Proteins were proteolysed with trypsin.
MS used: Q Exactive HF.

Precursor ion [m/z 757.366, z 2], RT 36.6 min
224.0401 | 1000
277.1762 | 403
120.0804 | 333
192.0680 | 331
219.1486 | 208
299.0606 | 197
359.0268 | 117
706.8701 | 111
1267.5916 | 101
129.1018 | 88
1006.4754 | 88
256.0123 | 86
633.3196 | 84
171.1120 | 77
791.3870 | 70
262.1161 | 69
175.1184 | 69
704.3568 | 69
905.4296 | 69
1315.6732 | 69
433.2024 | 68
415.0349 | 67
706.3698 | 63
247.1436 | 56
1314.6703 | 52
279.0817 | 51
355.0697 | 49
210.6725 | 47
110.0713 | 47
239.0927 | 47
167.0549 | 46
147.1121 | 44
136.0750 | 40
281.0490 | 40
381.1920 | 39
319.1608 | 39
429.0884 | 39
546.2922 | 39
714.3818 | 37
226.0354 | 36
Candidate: VFGGFTNSASLNGDK
Match confidence: secure
Next best: none found
Modified residues: none
Elemental formula: C66H100N18O23
Bond coverage: 10 of 14
Observed mass: 1512.717 Da
Identified fragments: 147.1121 is y1 +K; 319.1608 is y3 +GD; 433.2024 is y4 +N; 546.2922 is y5 +L; 633.3196 is y6 +S; 704.3568 is y7 +A; 791.3870 is y8 +S; 905.4296 is y9 +N; 1006.4754 is y10 +T; 1267.5916 is y13 +GGF; 247.1436 is b2 +VF; 129.1018 is y1-H2O; 219.1486 is a2; 262.1161 is int(FGG); 120.0804 is imm(F)